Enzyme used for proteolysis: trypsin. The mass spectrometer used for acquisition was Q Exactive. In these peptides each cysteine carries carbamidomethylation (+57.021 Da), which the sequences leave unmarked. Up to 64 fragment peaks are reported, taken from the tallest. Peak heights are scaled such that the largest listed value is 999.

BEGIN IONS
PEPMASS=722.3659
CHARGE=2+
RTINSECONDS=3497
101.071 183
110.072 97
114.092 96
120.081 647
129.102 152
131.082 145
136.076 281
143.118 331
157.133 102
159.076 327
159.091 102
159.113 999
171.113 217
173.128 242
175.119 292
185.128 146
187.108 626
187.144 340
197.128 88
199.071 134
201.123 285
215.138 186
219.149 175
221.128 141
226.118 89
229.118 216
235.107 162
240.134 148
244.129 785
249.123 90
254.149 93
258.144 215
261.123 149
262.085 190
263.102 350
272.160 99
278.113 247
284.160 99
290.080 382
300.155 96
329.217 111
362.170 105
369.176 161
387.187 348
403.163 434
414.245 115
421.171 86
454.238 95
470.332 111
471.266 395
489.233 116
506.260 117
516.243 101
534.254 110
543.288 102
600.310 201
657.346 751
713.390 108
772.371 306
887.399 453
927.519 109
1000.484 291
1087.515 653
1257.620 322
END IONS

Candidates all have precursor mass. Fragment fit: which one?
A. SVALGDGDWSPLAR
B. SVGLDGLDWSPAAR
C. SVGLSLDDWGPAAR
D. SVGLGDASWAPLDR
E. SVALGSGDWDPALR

C

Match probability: 99%
Fragment matches: {"143.118": "int GL-28", "159.091": "imm(W)", "159.113": "a2", "171.113": "int GL", "173.128": "int LS-28", "175.119": "y1", "187.108": "b2", "201.123": "int LS", "226.118": "b3-18", "229.118": "int LD", "240.134": "int PAA", "244.129": "b3", "258.144": "int GLS", "414.245": "y4", "454.238": "y5-17", "471.266": "y5", "657.346": "y6", "772.371": "y7", "887.399": "y8", "1000.484": "y9", "1087.515": "y10", "1257.620": "y12"}